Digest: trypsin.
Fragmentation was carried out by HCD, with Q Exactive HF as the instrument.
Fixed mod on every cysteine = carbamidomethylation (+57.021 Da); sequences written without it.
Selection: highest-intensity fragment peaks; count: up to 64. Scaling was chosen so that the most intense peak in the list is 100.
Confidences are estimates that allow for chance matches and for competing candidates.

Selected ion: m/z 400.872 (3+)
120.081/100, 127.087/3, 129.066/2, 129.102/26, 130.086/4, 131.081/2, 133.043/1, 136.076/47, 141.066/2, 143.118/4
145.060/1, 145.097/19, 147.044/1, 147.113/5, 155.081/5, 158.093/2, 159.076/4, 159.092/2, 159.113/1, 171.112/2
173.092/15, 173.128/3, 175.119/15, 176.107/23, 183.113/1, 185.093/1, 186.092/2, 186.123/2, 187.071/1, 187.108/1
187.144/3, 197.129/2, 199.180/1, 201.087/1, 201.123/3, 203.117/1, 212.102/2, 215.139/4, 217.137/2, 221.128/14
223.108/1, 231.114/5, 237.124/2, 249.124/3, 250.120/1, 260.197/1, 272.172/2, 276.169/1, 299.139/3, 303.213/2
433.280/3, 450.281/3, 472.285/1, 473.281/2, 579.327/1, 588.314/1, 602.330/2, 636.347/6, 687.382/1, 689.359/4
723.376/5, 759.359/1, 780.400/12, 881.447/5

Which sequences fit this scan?
FTATGSGEFKR (confidence 99%)

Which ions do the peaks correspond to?
120.081 is immonium F | 131.081 is internal TG-CO | 141.066 is internal TG-H2O | 145.060 is internal GS | 145.097 is internal TA-CO | 155.081 is internal TA-H2O | 158.093 is y1-NH3 | 159.076 is internal TG | 173.092 is internal TA | 175.119 is y1 | 187.071 is internal GE | 221.128 is a2 | 231.114 is b2-H2O | 249.124 is b2 | 276.169 is internal FK | 303.213 is y2 | 450.281 is y3 | 579.327 is y4 | 636.347 is y5 | 723.376 is y6 | 780.400 is y7 | 881.447 is y8

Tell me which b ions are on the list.
b2.